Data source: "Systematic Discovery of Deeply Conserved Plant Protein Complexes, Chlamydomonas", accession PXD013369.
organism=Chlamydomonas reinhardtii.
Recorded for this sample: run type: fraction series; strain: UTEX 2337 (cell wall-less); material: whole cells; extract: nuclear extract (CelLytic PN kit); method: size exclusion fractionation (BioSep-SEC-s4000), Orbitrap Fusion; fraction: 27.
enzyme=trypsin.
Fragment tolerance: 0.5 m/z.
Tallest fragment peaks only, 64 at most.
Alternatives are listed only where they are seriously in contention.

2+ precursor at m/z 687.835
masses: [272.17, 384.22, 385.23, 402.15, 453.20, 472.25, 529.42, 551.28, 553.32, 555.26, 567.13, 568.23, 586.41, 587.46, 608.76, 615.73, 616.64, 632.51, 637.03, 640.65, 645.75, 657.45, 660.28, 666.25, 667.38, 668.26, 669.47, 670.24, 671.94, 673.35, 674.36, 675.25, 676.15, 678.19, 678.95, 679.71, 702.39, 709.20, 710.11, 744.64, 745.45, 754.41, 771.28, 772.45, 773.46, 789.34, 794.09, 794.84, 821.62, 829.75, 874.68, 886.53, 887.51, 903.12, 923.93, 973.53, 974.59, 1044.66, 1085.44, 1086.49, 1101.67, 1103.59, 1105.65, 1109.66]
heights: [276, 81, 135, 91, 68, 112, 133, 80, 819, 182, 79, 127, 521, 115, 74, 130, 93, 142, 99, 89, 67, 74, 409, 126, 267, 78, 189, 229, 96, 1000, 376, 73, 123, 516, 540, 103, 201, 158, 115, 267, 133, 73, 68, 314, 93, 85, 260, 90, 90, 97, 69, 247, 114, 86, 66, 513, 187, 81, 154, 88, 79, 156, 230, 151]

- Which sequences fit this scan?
  1. SGEGASNVSGGSLPR (secure, 99%)

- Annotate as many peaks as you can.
  673.35,y_7
678.95,precursor-H2O^2
586.41,y_6
973.53,y_10
674.36,y_7+i
772.45,y_8
272.17,y_2
886.53,y_9
702.39,b_8
974.59,y_10+i
1103.59,b_13
1085.44,b_13-H2O
385.23,y_3
529.42,y_5
587.46,y_6+i
887.51,y_9+i
472.25,y_4
773.46,y_8+i
402.15,b_5
789.34,b_9
384.22,b_5-H2O
1044.66,y_11
551.28,y_12^2
1101.67,y_12
754.41,y_8-H2O
771.28,b_9-H2O

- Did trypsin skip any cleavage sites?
  None present.

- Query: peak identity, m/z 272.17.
  m/z 272.17 is assigned as y_2, that is, the last 2 residues (PR), charge 1+.

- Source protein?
  Endonuclease/exonuclease/phosphatase domain-containing protein (CHLRE_07g350550v5, A0A2K3DL84), residues 631 to 645.

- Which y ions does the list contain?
  y2, y3, y4, y5, y6, y7, y8, y9, y10, y11 and y12.